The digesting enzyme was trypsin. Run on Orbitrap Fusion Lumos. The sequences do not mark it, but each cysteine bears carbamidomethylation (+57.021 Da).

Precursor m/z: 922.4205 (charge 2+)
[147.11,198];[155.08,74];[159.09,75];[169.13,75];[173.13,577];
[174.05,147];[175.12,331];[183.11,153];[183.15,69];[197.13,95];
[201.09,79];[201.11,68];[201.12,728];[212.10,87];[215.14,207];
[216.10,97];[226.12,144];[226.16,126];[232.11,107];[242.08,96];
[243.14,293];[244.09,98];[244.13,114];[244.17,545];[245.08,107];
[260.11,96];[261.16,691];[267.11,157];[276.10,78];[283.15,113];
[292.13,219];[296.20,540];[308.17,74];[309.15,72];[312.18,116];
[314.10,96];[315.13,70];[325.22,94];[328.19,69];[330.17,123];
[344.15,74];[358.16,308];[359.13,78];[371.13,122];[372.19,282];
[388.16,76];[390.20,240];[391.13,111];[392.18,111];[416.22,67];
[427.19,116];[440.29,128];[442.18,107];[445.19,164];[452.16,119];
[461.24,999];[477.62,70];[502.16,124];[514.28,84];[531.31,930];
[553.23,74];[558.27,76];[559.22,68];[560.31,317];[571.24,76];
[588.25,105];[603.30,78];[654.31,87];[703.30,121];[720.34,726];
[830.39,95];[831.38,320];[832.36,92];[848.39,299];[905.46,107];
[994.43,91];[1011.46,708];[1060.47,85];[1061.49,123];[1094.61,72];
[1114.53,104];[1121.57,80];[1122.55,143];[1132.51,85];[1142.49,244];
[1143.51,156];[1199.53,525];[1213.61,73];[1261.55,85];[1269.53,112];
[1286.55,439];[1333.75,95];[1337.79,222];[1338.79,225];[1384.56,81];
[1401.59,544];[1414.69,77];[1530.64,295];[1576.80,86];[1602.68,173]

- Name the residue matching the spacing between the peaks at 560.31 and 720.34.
  That is a gap of 160.03, so it matches cysteine (C) with carbamidomethylation (residue mass 160.03).

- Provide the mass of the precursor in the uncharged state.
  1842.826 Da, obtained as 2 × (m/z − 1.00728).

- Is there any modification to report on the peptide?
  No modification to report.

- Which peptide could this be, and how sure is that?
  LSLEDSGMYQCVAENK [99%]

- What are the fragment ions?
  y4 = 461.24, b2 = 201.12, y6 = 720.34, y8 = 1011.46, y2 = 261.16, a2 = 173.13, y12 = 1401.59, b3-18 = 296.20, y10 = 1199.53, y11 = 1286.55, y7-17 = 831.38, y5 = 560.31, internal LED = 358.16, y7 = 848.39, y13 = 1530.64, internal LE = 243.14, y3-18 = 372.19, y9 = 1142.49, y3 = 390.20, internal YQ = 292.13, internal LE-28 = 215.14, y1 = 147.11, internal SLED = 445.19, b2-18 = 183.11, internal SLE = 330.17, y6-17 = 703.30, y2-17 = 244.13, y11-17 = 1269.53, internal DSGM = 391.13, internal CV-28 = 232.11, internal ED = 245.08, internal EN = 244.09, internal EN-28 = 216.10, internal CV = 260.11, y7-18 = 830.39, y8-17 = 994.43, y12-17 = 1384.56, internal AE = 201.09, internal SGM = 276.10, internal QCV = 388.16, b5 = 558.27, internal AEN = 315.13

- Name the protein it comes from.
  Contactin-2 (CNTN2, A0A6J2EL89), residues 385 to 400.

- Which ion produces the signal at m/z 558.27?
  You are looking at b5 at m/z 558.27, which corresponds to the first 5 residues (LSLED), charge 1+.